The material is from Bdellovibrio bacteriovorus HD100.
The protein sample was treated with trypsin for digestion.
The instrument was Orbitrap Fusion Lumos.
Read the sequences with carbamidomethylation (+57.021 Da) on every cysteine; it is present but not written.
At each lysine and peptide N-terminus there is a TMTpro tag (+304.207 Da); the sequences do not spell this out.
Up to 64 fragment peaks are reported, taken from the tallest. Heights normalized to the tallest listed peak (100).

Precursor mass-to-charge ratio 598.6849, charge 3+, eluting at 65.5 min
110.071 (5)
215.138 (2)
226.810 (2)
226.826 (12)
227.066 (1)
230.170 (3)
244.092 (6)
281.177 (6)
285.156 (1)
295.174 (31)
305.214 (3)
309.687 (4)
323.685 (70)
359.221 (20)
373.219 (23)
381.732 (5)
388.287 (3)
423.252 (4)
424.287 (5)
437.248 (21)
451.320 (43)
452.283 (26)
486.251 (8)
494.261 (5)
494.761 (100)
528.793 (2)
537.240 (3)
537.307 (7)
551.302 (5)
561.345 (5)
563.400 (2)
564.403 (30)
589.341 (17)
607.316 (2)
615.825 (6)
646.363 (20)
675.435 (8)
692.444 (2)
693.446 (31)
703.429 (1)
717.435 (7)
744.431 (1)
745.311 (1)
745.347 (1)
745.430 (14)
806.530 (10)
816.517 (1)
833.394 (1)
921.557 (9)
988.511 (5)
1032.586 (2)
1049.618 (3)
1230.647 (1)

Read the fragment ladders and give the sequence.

From precursor m/z 598.6849 and charge 3+, the neutral mass comes to 1793.033 Da.

y ladder from the C-terminus, baseline water + proton = 19.018:
y1 451.320: +432.302 = K(+304.21)
y2 564.403: +113.083 = L/I
y3 693.446: +129.043 = E
y4 806.530: +113.084 = L/I
y5 921.557: +115.027 = D
y6 1049.618: +128.061 = Q
Delta (MH+ - last y): 744.42 = a gap, left open

Starting from a proton (1.007), the b series reads from the N-terminus:
b1 452.283: +451.276 = F with the terminal +304.21
b2 589.341: +137.058 = H
b3 646.363: +57.022 = G
b4 745.430: +99.067 = V
b6 988.511: +243.081 = a gap, perhaps D + Q, or E + N, or G + W
b8 1230.647: +242.136 = a gap, perhaps E + L/I
End of the b ladder to MH+ - H2O: 545.38 = a gap, perhaps K(+304.21) + L/I

We match the spectrum to FHGVQDIEIK, calculated mass 1793.033 Da. The mass differences alone cannot distinguish L from I.

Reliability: 99%
Fragment annotation: {"451.320": "y1", "564.403": "y2", "693.446": "y3", "806.530": "y4", "921.557": "y5", "1049.618": "y6", "452.283": "b1", "589.341": "b2", "295.174": "b2++", "646.363": "b3", "323.685": "b3++", "745.430": "b4", "373.219": "b4++", "437.248": "b5++", "988.511": "b6", "494.761": "b6++", "551.302": "b7++", "1230.647": "b8", "615.825": "b8++", "675.435": "y3-H2O", "1032.586": "y6-NH3", "486.251": "b6-NH3++", "607.316": "b8-NH3++", "424.287": "a1", "561.345": "a2", "717.435": "a4", "244.092": "int. QD", "285.156": "int. GVQ", "110.071": "immonium H", "305.214": "tag ion"}